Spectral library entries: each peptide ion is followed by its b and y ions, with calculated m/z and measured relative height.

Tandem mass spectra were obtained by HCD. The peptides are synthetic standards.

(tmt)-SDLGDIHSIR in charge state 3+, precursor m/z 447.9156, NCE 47
175.119 → 48 <y1>
256.651 → 19 <y4++>
288.203 → 11 <y2>
317.202 → 13 <b1>
375.235 → 55 <y3>
432.229 → 100 <b2>
512.294 → 21 <y4>
545.313 → 11 <b3>
602.335 → 15 <b4>
625.378 → 5 <y5>
717.362 → 33 <b5>
797.426 → 2 <y7>

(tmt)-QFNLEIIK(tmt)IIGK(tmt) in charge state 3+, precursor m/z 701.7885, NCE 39
120.081 → 3 <F immonium>
330.236 → 28 <y4++>
358.229 → 78 <b1>
376.276 → 32 <y1>
433.297 → 100 <y2>
505.297 → 22 <b2>
508.865 → 45 <y5++>
546.381 → 76 <y3>
565.407 → 32 <y6++>
619.340 → 26 <b3>
621.949 → 36 <y7++>
659.465 → 50 <y4>
686.471 → 22 <y8++>
722.950 → 92 <b8++>
732.424 → 19 <b4>
743.013 → 11 <y9++>
779.492 → 41 <b9++>
800.034 → 14 <y10++>
836.034 → 22 <b10++>
861.467 → 32 <b5>
864.545 → 8 <b11++>
873.568 → 39 <y11++>
1016.723 → 12 <y5>
1087.635 → 12 <b7>
1129.807 → 7 <y6>
1242.891 → 3 <y7>
1371.934 → 1 <y8>

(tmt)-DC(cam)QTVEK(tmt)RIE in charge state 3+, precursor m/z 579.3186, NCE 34
148.060 → 10 <y1>
261.145 → 4 <y2>
345.197 → 40 <b1>
387.755 → 100 <y4++>
417.246 → 11 <y3>
501.811 → 7 <y6++>
505.228 → 10 <b2>
552.335 → 8 <y7++>
616.364 → 7 <y8++>
633.286 → 18 <b3>
660.355 → 29 <b7++>
696.379 → 59 <y9++>
734.334 → 22 <b4>
833.402 → 11 <b5>
962.445 → 17 <b6>

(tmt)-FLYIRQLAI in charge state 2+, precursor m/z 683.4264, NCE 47
132.102 → 10 <y1>
203.139 → 8 <y2>
377.239 → 67 <b1>
461.789 → 14 <b5++>
490.323 → 94 <b2>
525.819 → 4 <b6++>
582.361 → 3 <b7++>
600.383 → 8 <y5>
653.386 → 100 <b3>
713.467 → 4 <y6>
766.470 → 23 <b4>
876.530 → 11 <y7>
922.571 → 6 <b5>
989.614 → 6 <y8>

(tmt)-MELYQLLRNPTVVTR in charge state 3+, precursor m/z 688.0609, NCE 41
175.119 → 100 <y1>
276.167 → 16 <y2>
336.706 → 3 <y6++>
361.211 → 24 <b1>
375.235 → 14 <y3>
471.778 → 3 <y8++>
474.303 → 11 <y4>
490.253 → 63 <b2>
528.320 → 3 <y9++>
575.351 → 20 <y5>
584.862 → 3 <y10++>
603.337 → 88 <b3>
638.868 → 25 <b8++>
648.891 → 4 <y11++>
672.404 → 63 <y6>
695.889 → 34 <b9++>
730.423 → 8 <y12++>
744.416 → 7 <b10++>
766.401 → 55 <b4>
786.447 → 51 <y7>
786.965 → 20 <y13++>
794.940 → 39 <b11++>
844.474 → 17 <b12++>
851.486 → 11 <y14++>
894.008 → 5 <b13++>
894.459 → 49 <b5>
944.532 → 8 <b14++>
1007.543 → 17 <b6>
1120.627 → 5 <b7>